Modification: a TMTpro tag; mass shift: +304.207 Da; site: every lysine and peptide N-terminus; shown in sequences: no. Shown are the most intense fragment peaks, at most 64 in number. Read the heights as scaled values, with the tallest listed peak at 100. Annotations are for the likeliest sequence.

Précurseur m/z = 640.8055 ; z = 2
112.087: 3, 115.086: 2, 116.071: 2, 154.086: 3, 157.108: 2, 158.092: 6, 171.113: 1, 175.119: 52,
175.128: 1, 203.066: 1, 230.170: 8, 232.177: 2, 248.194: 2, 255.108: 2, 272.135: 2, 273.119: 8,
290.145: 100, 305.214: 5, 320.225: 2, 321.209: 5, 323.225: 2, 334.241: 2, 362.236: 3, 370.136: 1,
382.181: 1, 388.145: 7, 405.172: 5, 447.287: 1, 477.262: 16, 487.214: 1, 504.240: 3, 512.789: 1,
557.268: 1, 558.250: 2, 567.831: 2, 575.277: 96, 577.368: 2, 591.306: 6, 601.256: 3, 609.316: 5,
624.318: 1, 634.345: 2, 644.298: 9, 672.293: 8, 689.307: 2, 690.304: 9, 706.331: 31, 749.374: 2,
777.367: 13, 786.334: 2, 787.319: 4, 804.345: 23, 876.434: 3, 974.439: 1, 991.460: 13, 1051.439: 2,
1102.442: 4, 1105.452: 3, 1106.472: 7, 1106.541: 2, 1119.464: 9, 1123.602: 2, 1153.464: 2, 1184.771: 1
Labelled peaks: 290.15 = y2 | 575.28 = y5 | 175.12 = y1 | 706.33 = b4 | 804.35 = y7 | 477.26 = b2 | 777.37 = b5 | 991.46 = b7 | 690.30 = y6 | 273.12 = y2-NH3 | 672.29 = y6-H2O | 388.15 = y3-NH3 | 591.31 = b3 | 158.09 = y1-NH3 | 305.21 = intact tag | 405.17 = y3 | 787.32 = y7-NH3 | 504.24 = y4 | 876.43 = b6 | 362.24 = b1 | 112.09 = immonium R-NH3 | 749.37 = a5 | 272.14 = y2-H2O | 558.25 = y5-NH3 | 157.11 = y1-H2O | 786.33 = y7-H2O | 689.31 = b4-NH3 | 334.24 = a1 | 557.27 = y5-H2O | 487.21 = y4-NH3 | 974.44 = b7-NH3 | 171.11 = int. AV
Candidate peptides:
1. GDNN(+0.98)AVDDR | 0.99
PTMs: deamidation on N4; Calculated monoisotopic mass: 1279.5965 Da; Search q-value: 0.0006; Protein match: Signal peptidase complex catalytic subunit SEC11A (Sec11a, Q9R0P6); Protein positions: 115-123; Protein's organism: Mus musculus; Order taken from the database: none

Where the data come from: Sample species: Mus musculus. Conditions of this sample: strain: C57BL/6J; genotype: wild type; mixed in run: ages 6, 15, 24 and 30 months. The protease here was trypsin. Acquisition was done on Orbitrap Fusion Lumos.